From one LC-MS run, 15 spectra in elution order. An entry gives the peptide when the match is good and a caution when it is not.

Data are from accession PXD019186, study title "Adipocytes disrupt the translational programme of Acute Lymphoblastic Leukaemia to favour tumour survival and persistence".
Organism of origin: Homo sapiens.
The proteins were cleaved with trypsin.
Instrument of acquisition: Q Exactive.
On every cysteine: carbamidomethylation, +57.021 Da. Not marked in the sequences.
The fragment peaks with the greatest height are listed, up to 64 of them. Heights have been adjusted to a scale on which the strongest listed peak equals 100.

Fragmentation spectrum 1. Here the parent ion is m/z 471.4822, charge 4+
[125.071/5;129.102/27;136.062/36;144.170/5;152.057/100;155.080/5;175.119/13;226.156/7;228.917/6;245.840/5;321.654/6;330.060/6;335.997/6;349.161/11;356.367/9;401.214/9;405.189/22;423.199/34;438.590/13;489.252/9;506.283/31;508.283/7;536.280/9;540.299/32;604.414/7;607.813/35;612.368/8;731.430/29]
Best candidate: PGGGPGLST[Phospho]PGGHPKPPHR (0.70); alternatively PGGGPGLS[Phospho]TPGGHPKPPHR (0.20)
Localization is not certain.
Identified fragments, taking the likeliest candidate: 175.12: y1 | 506.28: y4 | 731.43: y6 | 540.30: y10++ | 155.08: b2 | 423.20: b6 | 536.28: b7 | 489.25: y4-NH3 | 405.19: b6-H2O | 349.16: int PGGH

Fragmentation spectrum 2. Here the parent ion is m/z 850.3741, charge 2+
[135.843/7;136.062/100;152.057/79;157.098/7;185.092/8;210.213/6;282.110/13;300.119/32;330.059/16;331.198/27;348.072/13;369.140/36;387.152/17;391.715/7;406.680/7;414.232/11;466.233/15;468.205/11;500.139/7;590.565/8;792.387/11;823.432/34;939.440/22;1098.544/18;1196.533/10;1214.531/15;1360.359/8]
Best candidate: PSDSVSSTPAATST[Phospho]PSK (0.50); alternatively PSDSVSST[Phospho]PAATSTPSK (0.15); alternatively PSDSVSSTPAATS[Phospho]TPSK (0.05); alternatively something unlisted (0.30)
Localization is not certain.
Identified fragments, taking the likeliest candidate: 331.20: y3 | 1214.53: y12 | 185.09: b2 | 300.12: b3 | 387.15: b4 | 414.23: y4-H3PO4 | 282.11: b3-H2O | 369.14: b4-H2O | 468.21: b5-H2O | 157.10: a2

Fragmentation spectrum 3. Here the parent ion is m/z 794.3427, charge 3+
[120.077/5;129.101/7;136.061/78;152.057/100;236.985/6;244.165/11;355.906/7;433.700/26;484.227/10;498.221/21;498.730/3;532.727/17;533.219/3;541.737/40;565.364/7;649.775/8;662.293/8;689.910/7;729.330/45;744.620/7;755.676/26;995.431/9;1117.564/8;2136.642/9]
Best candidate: DRTCPVHESPSGIDTSETS[Phospho]PK isolated at M+1 (0.30); alternatively DRTCPVHESPSGIDTS[Phospho]ETSPK isolated at M+1 (0.25); alternatively DRTCPVHESPSGIDT[Phospho]SETSPK isolated at M+1 (0.15); alternatively DRTCPVHESPSGIDTSET[Phospho]SPK isolated at M+1 (0.10); alternatively something unlisted (0.20)
Localization is not certain.
Identified fragments, taking the likeliest candidate: 244.17: y2 | 649.78: y12++ | 533.22: b4 | 729.33: b6 | 433.70: b7++ | 995.43: b8 | 498.22: b8++ | 541.74: b9++ | 662.29: b12++ | 129.10: y1-H2O | 532.73: b9-H2O++

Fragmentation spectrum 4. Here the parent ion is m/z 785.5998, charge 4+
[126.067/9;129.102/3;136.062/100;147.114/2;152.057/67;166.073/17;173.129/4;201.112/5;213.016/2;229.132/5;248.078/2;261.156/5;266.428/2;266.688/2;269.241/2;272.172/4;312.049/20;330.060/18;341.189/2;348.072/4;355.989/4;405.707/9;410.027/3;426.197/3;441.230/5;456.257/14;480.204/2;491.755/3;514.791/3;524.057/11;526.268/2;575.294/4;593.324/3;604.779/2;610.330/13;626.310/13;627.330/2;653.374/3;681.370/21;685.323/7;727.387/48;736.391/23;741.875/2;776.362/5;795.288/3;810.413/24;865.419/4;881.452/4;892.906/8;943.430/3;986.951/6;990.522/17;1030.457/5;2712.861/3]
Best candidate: RVAEPGAEATSSTGEESGS[Phospho]EHPPAVPMHNK (0.45); alternatively RVAEPGAEATSSTGEES[Phospho]GSEHPPAVPMHNK (0.40); alternatively something unlisted (0.15)
Localization is not certain.
Identified fragments, taking the likeliest candidate: 147.11: y1 | 261.16: y2 | 626.31: y5 | 990.52: y9 | 456.26: b4 | 610.33: b6 | 681.37: b7 | 341.19: b7++ | 810.41: b8 | 405.71: b8++ | 881.45: b9 | 441.23: b9++ | 491.76: b10++ | 129.10: y1-H2O | 892.91: y17-H3PO4++ | 943.43: y18-H3PO4++ | 986.95: y19-H3PO4++ | 1030.46: y20-H3PO4++ | 526.27: b11-H2O++ | 653.37: a7 | 426.20: int PGAEA | 480.20: int PMHN

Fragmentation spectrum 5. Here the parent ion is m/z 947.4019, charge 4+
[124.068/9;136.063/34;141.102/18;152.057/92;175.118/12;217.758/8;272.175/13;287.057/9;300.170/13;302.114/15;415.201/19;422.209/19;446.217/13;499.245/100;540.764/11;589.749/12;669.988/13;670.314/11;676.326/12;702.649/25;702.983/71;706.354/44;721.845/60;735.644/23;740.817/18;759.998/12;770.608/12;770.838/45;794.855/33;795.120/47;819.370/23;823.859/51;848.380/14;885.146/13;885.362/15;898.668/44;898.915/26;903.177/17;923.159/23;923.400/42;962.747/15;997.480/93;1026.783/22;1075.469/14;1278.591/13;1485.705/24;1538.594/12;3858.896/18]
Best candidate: IWDPTPSHT[Phospho]PAGAATPGRGDT[Phospho]PGHAT[Phospho]PGHGGATSSAR (0.25); alternatively IWDPT[Phospho]PSHTPAGAATPGRGDT[Phospho]PGHAT[Phospho]PGHGGATSSAR (0.20); alternatively IWDPTPSHTPAGAAT[Phospho]PGRGDT[Phospho]PGHAT[Phospho]PGHGGATSSAR (0.10); alternatively IWDPTPS[Phospho]HTPAGAATPGRGDT[Phospho]PGHAT[Phospho]PGHGGATSSAR (0.10); alternatively something unlisted (0.35)
Localization is not certain.
Identified fragments, taking the likeliest candidate: 175.12: y1 | 706.35: y8 | 422.21: y9++ | 997.48: y11 | 499.25: y11++ | 589.75: y12++ | 770.84: y16++ | 300.17: b2 | 415.20: b3 | 540.76: y12-H3PO4++ | 721.85: y16-H3PO4++ | 1485.71: b15-H3PO4 | 272.18: a2

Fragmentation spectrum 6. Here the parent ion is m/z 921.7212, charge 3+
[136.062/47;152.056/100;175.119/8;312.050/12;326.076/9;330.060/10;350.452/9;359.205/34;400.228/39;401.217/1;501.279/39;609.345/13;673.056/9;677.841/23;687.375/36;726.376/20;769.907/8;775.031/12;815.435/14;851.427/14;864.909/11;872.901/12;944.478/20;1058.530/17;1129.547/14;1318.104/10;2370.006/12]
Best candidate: SGT[Phospho]PPRQGS[Phospho]ITS[Phospho]PQANEQSVTPQR (0.40); alternatively SGT[Phospho]PPRQGSIT[Phospho]S[Phospho]PQANEQSVTPQR (0.20); alternatively S[Phospho]GTPPRQGS[Phospho]ITS[Phospho]PQANEQSVTPQR (0.10); alternatively SGT[Phospho]PPRQGS[Phospho]IT[Phospho]SPQANEQSVTPQR (0.05); alternatively something unlisted (0.25)
Localization is not certain.
Identified fragments, taking the likeliest candidate: 175.12: y1 | 400.23: y3 | 501.28: y4 | 687.38: y6 | 815.44: y7 | 944.48: y8 | 1058.53: y9 | 1129.55: y10 | 677.84: y12++ | 326.08: b3

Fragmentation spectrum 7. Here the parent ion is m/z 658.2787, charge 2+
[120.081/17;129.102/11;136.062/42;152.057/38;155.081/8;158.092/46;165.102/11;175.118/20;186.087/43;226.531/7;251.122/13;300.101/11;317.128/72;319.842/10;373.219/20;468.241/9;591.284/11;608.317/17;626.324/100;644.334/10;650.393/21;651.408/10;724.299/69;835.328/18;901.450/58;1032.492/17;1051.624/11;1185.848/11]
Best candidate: NAMFQPSS[Phospho]PTR (0.80); alternatively NAMFQPS[Phospho]SPTR (0.15)
Localization is not certain.
Identified fragments, taking the likeliest candidate: 175.12: y1 | 373.22: y3 | 724.30: y6 | 186.09: b2 | 317.13: b3 | 626.32: y6-H3PO4 | 835.33: y7-NH3 | 901.45: y8-H3PO4 | 1032.49: y9-H3PO4 | 300.10: b3-NH3 | 158.09: a2 | 120.08: imm(F)

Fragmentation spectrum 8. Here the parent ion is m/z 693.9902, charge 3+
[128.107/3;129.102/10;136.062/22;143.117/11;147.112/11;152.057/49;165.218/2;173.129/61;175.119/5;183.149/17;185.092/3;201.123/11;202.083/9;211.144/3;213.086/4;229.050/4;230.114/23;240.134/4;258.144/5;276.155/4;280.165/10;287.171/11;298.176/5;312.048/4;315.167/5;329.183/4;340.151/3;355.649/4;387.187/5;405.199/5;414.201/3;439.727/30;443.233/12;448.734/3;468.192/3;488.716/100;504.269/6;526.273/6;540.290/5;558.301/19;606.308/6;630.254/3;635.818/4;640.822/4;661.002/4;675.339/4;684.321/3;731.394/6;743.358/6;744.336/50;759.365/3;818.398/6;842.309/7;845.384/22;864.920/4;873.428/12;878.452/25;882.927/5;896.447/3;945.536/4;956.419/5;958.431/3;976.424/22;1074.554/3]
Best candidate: SLQTQGSS[Phospho]HETLNIVEEK (0.60); alternatively SLQT[Phospho]QGSSHETLNIVEEK (0.25); alternatively SLQTQGS[Phospho]SHETLNIVEEK (0.10)
Localization is not certain.
Identified fragments, taking the likeliest candidate: 147.11: y1 | 276.16: y2 | 405.20: y3 | 504.27: y4 | 731.39: y6 | 945.54: y8 | 1074.55: y9 | 606.31: y10++ | 201.12: b2 | 329.18: b3 | 129.10: y1-H2O | 258.14: y2-H2O | 387.19: y3-H2O | 640.82: y11-H3PO4++ | 684.32: b7-H2O | 958.43: b17-H2O++ | 173.13: a2

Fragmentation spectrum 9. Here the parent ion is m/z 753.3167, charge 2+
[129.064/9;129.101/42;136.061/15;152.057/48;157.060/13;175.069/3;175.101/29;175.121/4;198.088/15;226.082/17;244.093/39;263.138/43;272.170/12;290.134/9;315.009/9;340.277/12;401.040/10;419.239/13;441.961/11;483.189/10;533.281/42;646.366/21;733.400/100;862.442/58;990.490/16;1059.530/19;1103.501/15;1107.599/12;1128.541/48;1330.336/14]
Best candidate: SSSSS[Phospho]QESLNRPF (0.45); alternatively SS[Phospho]SSSQESLNRPF (0.25); alternatively SSS[Phospho]SSQESLNRPF (0.15); alternatively S[Phospho]SSSSQESLNRPF (0.10)
Localization is not certain.
Identified fragments, taking the likeliest candidate: 263.14: y2 | 419.24: y3 | 533.28: y4 | 646.37: y5 | 733.40: y6 | 862.44: y7 | 990.49: y8 | 175.07: b2 | 1059.53: y9-H3PO4 | 157.06: b2-H2O | 244.09: b3-H2O

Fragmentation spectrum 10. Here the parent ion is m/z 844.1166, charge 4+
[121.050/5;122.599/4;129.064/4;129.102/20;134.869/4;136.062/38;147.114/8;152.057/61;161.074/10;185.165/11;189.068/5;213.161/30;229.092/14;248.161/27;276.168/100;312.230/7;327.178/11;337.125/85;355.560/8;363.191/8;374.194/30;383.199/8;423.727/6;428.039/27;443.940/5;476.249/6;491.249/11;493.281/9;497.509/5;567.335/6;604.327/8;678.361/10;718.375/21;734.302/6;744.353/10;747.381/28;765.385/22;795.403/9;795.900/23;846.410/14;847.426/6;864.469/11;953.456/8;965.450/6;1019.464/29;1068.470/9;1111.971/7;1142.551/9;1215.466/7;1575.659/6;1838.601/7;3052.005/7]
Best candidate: GMPPGLQGQSVSSGSSEIKS[Phospho]DDEGDENLQDTK isolated at M+1 (0.25); alternatively GMPPGLQGQSVSS[Phospho]GSSEIKSDDEGDENLQDTK isolated at M+1 (0.20); alternatively GMPPGLQGQSVSSGS[Phospho]SEIKSDDEGDENLQDTK isolated at M+1 (0.20); alternatively GMPPGLQGQSVSSGSS[Phospho]EIKSDDEGDENLQDTK isolated at M+1 (0.20); alternatively something unlisted (0.15)
Localization is not certain.
Identified fragments, taking the likeliest candidate: 147.11: y1 | 248.16: y2 | 363.19: y3 | 491.25: y4 | 604.33: y5 | 718.38: y6 | 847.43: y7 | 1019.46: y9 | 189.07: b2 | 953.46: b10 | 129.10: y1-H2O | 1575.66: y14-H3PO4 | 1068.47: y20-H3PO4++ | 1111.97: y21-H3PO4++ | 161.07: a2

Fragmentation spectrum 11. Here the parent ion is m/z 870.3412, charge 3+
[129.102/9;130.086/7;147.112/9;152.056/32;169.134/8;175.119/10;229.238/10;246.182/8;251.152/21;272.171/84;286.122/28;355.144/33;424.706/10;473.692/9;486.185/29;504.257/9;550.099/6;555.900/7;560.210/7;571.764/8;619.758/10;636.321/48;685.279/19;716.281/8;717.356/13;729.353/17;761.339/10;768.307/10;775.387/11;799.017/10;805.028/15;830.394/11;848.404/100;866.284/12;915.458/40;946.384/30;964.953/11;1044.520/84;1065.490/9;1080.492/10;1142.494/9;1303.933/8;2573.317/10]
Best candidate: MPGMS[Phospho]PANPSLHS[Phospho]PVPDASHS[Phospho]PR (0.60); alternatively MPGMS[Phospho]PANPSLHS[Phospho]PVPDAS[Phospho]HSPR (0.10); alternatively MPGMS[Phospho]PANPS[Phospho]LHSPVPDASHS[Phospho]PR (0.10); alternatively MPGMSPANPS[Phospho]LHS[Phospho]PVPDASHS[Phospho]PR (0.05); alternatively something unlisted (0.15)
Localization is not certain.
Identified fragments, taking the likeliest candidate: 175.12: y1 | 272.17: y2 | 946.38: y8 | 473.69: y8++ | 1142.49: y10 | 571.76: y10++ | 286.12: b3 | 866.28: b8 | 636.32: y6-H3PO4 | 716.28: y6-H2O | 848.40: y8-H3PO4 | 424.71: y8-H3PO4++ | 1044.52: y10-H3PO4 | 486.19: b5-H3PO4 | 768.31: b8-H3PO4 | 1065.49: b11-H3PO4 | 685.28: b13-H3PO4++ | 251.15: int LH

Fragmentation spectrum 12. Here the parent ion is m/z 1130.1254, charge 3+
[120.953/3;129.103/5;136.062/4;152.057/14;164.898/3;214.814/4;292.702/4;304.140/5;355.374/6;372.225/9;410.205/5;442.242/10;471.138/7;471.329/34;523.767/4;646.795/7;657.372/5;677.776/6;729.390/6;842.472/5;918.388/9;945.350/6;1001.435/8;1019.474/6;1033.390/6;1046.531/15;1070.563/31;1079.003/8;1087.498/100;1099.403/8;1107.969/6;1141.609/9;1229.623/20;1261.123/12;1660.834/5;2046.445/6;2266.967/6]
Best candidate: S[Phospho]PHS[Phospho]PS[Phospho]PIATPPSQSSSCSDAPMLSTVHSAK (0.60); alternatively S[Phospho]PHS[Phospho]PSPIAT[Phospho]PPSQSSSCSDAPMLSTVHSAK (0.20); alternatively something unlisted (0.20)
Localization is not certain.
Identified fragments, taking the likeliest candidate: 442.24: y4 | 729.39: y7 | 842.47: y8 | 1070.56: y10 | 1141.61: y11 | 1087.50: y21++ | 129.10: y1-H2O | 304.14: b3-H3PO4 | 471.14: b4-H3PO4 | 410.21: int PPSQ

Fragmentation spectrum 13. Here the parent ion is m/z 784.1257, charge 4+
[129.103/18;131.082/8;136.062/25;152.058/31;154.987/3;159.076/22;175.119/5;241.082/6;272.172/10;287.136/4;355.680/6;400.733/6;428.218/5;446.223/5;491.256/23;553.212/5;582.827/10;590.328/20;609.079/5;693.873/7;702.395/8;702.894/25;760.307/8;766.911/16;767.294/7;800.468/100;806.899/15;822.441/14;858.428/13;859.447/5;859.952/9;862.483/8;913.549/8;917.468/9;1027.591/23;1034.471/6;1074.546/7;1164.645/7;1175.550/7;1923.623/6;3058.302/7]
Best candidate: TGSSLLKEEEEDGQEGS[Phospho]IHNLPLVTSQR (0.90)
Identified fragments: 175.12: y1 | 491.26: y4 | 590.33: y5 | 800.47: y7 | 400.73: y7++ | 913.55: y8 | 1027.59: y9 | 1164.65: y10 | 582.83: y10++ | 159.08: b2 | 446.22: b5 | 1074.55: b10 | 702.40: y13-H3PO4++ | 766.91: y14-H3PO4++ | 806.90: y14-H2O++ | 859.45: y16-H3PO4++ | 428.22: b5-H2O | 131.08: a2 | 859.95: y16-H3PO4++ iso1

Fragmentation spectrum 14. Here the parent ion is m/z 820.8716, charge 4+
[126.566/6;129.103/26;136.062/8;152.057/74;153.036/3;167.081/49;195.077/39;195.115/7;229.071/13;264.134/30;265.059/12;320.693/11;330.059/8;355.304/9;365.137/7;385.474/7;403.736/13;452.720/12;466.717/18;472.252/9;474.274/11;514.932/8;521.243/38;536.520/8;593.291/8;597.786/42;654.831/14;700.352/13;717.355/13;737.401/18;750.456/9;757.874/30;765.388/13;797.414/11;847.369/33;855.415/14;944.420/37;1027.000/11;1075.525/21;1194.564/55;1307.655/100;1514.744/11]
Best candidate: VKEVHDELEDLPS[Phospho]PPPPLS[Phospho]PPPTTS[Phospho]PHK (0.50); alternatively VKEVHDELEDLPS[Phospho]PPPPLS[Phospho]PPPTT[Phospho]SPHK (0.05); alternatively something unlisted (0.45)
Localization is not certain.
Identified fragments, taking the likeliest candidate: 847.37: y7 | 944.42: y8 | 521.24: y9++ | 1194.56: b10 | 597.79: b10++ | 1307.66: b11 | 129.10: y1-H2O | 472.25: y9-H3PO4++ | 1514.74: y14-H3PO4 | 757.87: y14-H3PO4++ | 265.06: int PS[Phospho]

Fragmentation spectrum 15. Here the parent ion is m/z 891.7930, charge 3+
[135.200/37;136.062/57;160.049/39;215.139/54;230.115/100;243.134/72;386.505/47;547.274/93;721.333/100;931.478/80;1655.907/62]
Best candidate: ELLVS[Phospho]QHTVQLVGGLSPLSSPSDTK isolated at M+1 (0.35); alternatively ELLVSQHTVQLVGGLS[Phospho]PLSSPSDTK isolated at M+1 (0.15); alternatively ELLVSQHT[Phospho]VQLVGGLSPLSSPSDTK isolated at M+1 (0.05); alternatively something unlisted (0.45)
Localization is not certain.
Identified fragments, taking the likeliest candidate: 547.27: y5 | 721.33: y7 | 931.48: y9 | 243.13: b2 | 215.14: a2